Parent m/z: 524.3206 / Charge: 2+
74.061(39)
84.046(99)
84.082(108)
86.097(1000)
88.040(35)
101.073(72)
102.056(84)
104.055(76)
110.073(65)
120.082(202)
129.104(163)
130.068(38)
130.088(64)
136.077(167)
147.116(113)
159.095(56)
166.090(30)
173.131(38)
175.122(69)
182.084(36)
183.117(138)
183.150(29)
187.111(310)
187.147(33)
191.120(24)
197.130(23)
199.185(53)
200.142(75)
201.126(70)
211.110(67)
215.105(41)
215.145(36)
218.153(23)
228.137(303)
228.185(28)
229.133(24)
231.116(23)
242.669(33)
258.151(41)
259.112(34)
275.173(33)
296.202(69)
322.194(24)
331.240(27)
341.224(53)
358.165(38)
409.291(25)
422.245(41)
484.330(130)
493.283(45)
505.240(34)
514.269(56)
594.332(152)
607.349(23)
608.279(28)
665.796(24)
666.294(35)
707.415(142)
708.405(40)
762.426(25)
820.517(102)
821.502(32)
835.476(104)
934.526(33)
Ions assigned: 147.116 y1 | 275.173 y2 | 422.245 y3 | 493.283 y4 | 594.332 y5 | 707.415 y6 | 228.137 b2 | 341.224 b3 | 129.104 y1-H2O | 130.088 y1-NH3 | 258.151 y2-NH3 | 211.110 b2-NH3 | 200.142 a2 | 74.061 T immonium | 84.046 Q-NH3 immonium | 84.082 K-NH3 immonium | 86.097 L/I immonium | 101.073 Q immonium | 120.082 F immonium
Call: LNILTAFQK
Match confidence: 99%
Runners-up: none found
Mods: none; Formula: C49H82N12O13; Calculated mass: 1046.6124 Da; Precursor error: +13.6 ppm; Matched intensity: 53%; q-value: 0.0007; From protein: Endoplasmic reticulum resident protein 29 (ERP29, P30040); Taxon: Homo sapiens; Termini: one end was not made by the enzyme

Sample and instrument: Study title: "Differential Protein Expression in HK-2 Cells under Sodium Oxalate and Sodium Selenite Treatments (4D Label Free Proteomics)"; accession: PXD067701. Organism: Homo sapiens. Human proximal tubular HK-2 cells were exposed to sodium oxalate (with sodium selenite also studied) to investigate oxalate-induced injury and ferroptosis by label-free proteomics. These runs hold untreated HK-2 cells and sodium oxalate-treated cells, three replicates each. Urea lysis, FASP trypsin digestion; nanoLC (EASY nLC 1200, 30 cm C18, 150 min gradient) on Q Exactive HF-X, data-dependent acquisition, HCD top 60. Sample details: strain: HK-2; material: cells. Peptides were generated by digestion with trypsin. Fragmented using HCD.